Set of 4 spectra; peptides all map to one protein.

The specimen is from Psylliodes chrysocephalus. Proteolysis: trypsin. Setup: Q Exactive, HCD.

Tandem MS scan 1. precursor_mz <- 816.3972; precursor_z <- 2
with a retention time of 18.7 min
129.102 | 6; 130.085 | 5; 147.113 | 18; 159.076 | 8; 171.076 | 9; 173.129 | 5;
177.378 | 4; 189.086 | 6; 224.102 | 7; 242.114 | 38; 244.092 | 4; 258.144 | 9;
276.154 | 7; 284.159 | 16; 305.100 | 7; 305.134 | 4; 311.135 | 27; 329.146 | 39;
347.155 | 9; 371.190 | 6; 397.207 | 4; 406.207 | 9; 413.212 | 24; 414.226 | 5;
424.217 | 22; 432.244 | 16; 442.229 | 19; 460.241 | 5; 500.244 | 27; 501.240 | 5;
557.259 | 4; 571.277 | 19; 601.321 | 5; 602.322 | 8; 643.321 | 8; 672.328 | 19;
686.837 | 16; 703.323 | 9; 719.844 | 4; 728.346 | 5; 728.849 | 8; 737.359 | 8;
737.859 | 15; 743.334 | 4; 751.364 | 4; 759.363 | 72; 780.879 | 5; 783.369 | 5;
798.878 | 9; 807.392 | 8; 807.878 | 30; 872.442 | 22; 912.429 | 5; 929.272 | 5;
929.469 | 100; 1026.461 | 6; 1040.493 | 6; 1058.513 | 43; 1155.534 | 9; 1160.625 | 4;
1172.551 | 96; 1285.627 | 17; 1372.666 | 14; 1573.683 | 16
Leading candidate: ASTSLNEGLSTASHEK
Match confidence: very high, 99%
Fragment matches: y1 +K 147.113, y2 +E 276.154, y3 +H 413.212, y4 +S 500.244, y5 +A 571.277, y6 +T 672.328, y7 +S 759.363, y8 +L 872.442, y9 +G 929.469, y10 +E 1058.513, y11 +N 1172.551, y12 +L 1285.627, y12^2 643.321, y13 +S 1372.666, y13^2 686.837, y14^2 +T 737.359, y15^2 +S 780.879, b2 +AS 159.076, b4 +TS 347.155, b5 +L 460.241, b7 +NE 703.323, b15^2 743.334, y1-H2O 129.102, y1-NH3 130.085, y2-H2O 258.144, y9-NH3 912.429, y10-H2O 1040.493, y11-NH3 1155.534, y14-H2O^2 728.346, y14-NH3^2 728.849, b3-H2O 242.114, b4-H2O 329.146, b5-H2O 442.229, b6-NH3 557.259, a5 432.244, precursor-H2O^2 807.392, precursor-NH3^2 807.878, internal ST-H2O 171.076, internal ST 189.086, internal NE 244.092

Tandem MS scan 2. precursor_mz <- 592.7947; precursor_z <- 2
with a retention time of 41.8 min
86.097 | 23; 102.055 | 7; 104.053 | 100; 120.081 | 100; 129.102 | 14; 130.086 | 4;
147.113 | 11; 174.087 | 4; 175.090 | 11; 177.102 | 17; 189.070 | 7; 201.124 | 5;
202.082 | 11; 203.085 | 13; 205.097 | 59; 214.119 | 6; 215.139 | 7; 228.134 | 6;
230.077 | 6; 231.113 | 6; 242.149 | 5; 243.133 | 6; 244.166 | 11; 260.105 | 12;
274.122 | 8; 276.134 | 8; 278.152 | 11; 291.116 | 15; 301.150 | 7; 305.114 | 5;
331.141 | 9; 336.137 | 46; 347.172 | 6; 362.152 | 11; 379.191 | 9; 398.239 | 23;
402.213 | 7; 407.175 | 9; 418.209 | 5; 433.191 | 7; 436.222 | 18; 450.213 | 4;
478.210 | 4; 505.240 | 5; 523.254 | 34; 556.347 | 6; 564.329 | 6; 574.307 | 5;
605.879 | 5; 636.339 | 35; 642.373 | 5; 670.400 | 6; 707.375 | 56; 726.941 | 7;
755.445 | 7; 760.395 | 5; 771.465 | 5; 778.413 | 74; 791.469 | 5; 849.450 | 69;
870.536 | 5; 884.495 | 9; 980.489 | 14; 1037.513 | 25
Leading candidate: FGMAAALSGTMK
Match confidence: very high, 99%
Fragment matches: y1 +K 147.113, y2 +M 278.152, y4 +GT 436.222, y5 +S 523.254, y6 +L 636.339, y7 +A 707.375, y8 +A 778.413, y9 +A 849.450, y10 +M 980.489, y11 +G 1037.513, b2 +FG 205.097, b3 +M 336.137, b4 +A 407.175, b5 +A 478.210, y1-H2O 129.102, y1-NH3 130.086, y4-H2O 418.209, y5-H2O 505.240, y8-H2O 760.395, a2 177.102, internal MA-CO 175.090, internal GM 189.070, internal LS 201.124, internal MA 203.085, internal AAA 214.119, internal GMA 260.105, internal MAA 274.122, internal GMAA 331.141, L/I immonium 86.097, M immonium 104.053, F immonium 120.081

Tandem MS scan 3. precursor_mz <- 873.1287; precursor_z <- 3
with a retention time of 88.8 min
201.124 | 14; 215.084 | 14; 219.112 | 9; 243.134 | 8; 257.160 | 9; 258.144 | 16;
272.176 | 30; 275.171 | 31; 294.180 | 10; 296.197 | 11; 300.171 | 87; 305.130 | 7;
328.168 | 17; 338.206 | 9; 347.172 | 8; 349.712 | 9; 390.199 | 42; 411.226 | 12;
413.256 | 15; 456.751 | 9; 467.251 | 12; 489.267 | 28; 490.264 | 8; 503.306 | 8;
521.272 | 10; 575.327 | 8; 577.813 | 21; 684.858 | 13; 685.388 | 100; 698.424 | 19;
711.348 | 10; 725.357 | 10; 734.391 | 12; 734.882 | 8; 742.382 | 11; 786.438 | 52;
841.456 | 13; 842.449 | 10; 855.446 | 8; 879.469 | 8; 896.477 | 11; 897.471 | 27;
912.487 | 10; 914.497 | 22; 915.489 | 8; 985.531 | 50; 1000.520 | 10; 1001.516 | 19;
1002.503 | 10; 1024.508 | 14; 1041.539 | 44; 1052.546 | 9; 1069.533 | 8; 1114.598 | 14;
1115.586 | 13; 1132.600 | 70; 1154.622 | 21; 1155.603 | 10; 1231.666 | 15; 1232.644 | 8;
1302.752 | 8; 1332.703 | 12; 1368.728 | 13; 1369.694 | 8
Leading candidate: IWISNGGLAEIMTVFAQTPVVDQK
Match confidence: very high, 99%
Fragment matches: y2 +QK 275.171, y3 +D 390.199, y4 +V 489.267, y6 +PV 685.388, y7 +T 786.438, y8 +Q 914.497, y9 +A 985.531, y10 +F 1132.600, y11 +V 1231.666, b2 +IW 300.171, b3 +I 413.256, b8 841.456, b9 +A 912.487, b10 +E 1041.539, b11 +I 1154.622, y2-H2O 257.160, y2-NH3 258.144, y8-H2O 896.477, y8-NH3 897.471, y10-H2O 1114.598, b7-NH3 711.348, b10-NH3 1024.508, b13-NH3 1369.694, a2 272.176, internal IS 201.124, internal FA 219.112, internal EI 243.134, internal PVV 296.197, internal FAQ 347.172, internal PVVD 411.226

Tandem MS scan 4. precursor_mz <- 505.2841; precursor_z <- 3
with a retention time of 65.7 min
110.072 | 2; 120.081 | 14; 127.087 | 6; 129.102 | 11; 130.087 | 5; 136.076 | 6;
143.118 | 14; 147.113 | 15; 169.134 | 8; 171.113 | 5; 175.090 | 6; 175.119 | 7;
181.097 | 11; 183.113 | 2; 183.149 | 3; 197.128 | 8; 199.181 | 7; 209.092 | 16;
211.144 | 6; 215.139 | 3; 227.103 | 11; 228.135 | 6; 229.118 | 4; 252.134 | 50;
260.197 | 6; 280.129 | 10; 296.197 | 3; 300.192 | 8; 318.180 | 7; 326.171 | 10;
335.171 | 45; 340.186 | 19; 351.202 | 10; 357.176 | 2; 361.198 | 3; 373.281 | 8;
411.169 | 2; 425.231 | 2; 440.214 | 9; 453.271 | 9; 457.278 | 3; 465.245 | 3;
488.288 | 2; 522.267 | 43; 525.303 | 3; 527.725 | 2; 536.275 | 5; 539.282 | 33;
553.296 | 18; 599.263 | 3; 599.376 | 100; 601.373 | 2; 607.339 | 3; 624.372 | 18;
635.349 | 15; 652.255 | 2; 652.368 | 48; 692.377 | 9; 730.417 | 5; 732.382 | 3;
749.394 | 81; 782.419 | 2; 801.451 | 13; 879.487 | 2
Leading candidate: VPVENLLGGLGNGFK
Match confidence: very high, 99%
Fragment matches: y1 +K 147.113, y3 +GF 351.202, y4 +N 465.245, y5 +G 522.267, y6 +L 635.349, y6^2 318.180, y7 +G 692.377, y8 +G 749.394, y10^2 +LL 488.288, b2 +VP 197.128, b3 +V 296.197, b5 +EN 539.282, b6 +L 652.368, b9 +LGG 879.487, y1-H2O 129.102, y1-NH3 130.087, a2 169.134, a6 624.372, internal LGG 228.135, internal PVE 326.171, internal ENL 357.176, internal PVEN 440.214, internal PVENL 553.296, F immonium 120.081

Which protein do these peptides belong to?
Very long-chain specific acyl-CoA dehydrogenase, mitochondrial (PSYICH_LOCUS4411, A0A9P0CMP5).

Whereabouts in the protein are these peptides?
IWISNGGLAEIMTVFAQTPVVDQK (224-247), VPVENLLGGLGNGFK (293-307), FGMAAALSGTMK (318-329), ASTSLNEGLSTASHEK (561-576).

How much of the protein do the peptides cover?
11% (67 of 630 residues).